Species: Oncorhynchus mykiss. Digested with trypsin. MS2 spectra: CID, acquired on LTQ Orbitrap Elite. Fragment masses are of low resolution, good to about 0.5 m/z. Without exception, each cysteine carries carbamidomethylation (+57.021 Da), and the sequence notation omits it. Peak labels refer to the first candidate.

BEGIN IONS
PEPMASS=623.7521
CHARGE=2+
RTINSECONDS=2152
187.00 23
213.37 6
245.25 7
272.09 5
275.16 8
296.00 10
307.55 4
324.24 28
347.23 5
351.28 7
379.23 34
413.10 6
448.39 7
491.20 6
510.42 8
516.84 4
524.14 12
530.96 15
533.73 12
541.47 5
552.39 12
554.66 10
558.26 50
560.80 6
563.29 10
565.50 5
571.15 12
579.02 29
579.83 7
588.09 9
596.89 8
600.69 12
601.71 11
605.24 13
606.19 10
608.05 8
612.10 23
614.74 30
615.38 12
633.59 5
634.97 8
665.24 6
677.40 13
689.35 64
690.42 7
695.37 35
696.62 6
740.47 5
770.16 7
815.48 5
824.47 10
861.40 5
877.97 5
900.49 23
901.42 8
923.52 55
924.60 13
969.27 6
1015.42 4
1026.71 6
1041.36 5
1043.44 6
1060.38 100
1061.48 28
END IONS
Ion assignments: y3 = 347.23, y5 = 558.26, y6 = 695.37, y7 = 824.47, y8 = 923.52, b2 = 324.24, b4 = 552.39, b5 = 689.35, b7 = 900.49, b8 = 1060.38, b8 2+ = 530.96, y6-H2O = 677.40, b8-NH3 = 1043.44, precursor-H2O 2+ = 614.74, b5 isotope = 690.42, b7 isotope = 901.42, y8 isotope = 924.60, b8 isotope = 1061.48
First choice: YCVEHPNCPA
Match confidence: 0.99
Theoretical neutral mass: 1245.4907 Da; Precursor mass error: -0.8 ppm; Explained intensity: 54%; Backbone bonds with an ion: 6 of 9; Observed mass: 1245.490 Da; Order not fixed by the main ion series: Y1-C2, P6-N7, P9-A10